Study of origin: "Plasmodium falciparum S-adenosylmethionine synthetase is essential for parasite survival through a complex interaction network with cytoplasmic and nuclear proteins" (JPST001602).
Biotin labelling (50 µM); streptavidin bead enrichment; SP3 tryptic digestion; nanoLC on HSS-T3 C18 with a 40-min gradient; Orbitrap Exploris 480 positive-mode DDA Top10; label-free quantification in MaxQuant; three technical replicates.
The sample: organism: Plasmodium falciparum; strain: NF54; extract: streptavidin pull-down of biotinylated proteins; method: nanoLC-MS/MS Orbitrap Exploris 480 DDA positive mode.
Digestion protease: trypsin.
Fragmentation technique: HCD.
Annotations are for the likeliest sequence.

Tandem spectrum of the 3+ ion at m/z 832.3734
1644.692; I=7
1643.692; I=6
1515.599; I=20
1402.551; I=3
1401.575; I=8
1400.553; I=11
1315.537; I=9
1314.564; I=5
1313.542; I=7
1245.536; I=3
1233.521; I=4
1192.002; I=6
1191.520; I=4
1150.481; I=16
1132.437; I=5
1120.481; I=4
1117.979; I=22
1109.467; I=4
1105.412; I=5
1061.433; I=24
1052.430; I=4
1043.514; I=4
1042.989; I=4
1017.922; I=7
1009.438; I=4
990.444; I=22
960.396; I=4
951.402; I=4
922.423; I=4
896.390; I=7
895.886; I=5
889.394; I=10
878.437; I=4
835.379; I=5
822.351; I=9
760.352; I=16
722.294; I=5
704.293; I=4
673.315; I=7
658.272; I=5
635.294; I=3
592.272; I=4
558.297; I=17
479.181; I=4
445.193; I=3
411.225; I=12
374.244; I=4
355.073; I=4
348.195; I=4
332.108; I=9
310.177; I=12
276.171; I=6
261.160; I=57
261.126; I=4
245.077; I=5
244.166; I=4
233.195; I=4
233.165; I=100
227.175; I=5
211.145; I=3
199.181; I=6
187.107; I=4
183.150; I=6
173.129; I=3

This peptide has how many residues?
20 residues.

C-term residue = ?
It is lysine (K).

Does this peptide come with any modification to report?
Yes, namely carbamidomethylation on C12.

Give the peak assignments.
310.177: y_2 +YK, 411.225: y_3 +T, 558.297: y_4 +F, 673.315: y_5 +D, 760.352: y_6 +S, 889.394: y_7 +E, 990.444: y_8 +T, 1150.481: y_9 +C[+57.0215], 1313.542: y_10 +Y, 1515.599: y_12 +DS, 1643.692: y_13 +K, 822.351: y_13²⁺, 895.886: y_14²⁺ +F, 960.396: y_15²⁺ +E, 1017.922: y_16²⁺ +D, 1061.433: y_17²⁺ +S, 1117.979: y_18²⁺ +L, 1191.520: y_19²⁺ +F, 261.160: b_2 +LF, 374.244: b_3 +L, 951.402: y_15-H2O²⁺, 1052.430: y_17-H2O²⁺, 1109.467: y_18-NH3²⁺, 233.165: a_2, 245.077: DE internal, 276.171: FK internal, 332.108: SDE internal, 348.195: FLS internal, 445.193: LSDE internal, 479.181: SDEF internal, 896.390: y_14²⁺ M+1, 1644.692: y_13 M+1

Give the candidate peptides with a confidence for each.
  LFLSDEFKDSYC[+57.0215]TESDFTYK | confident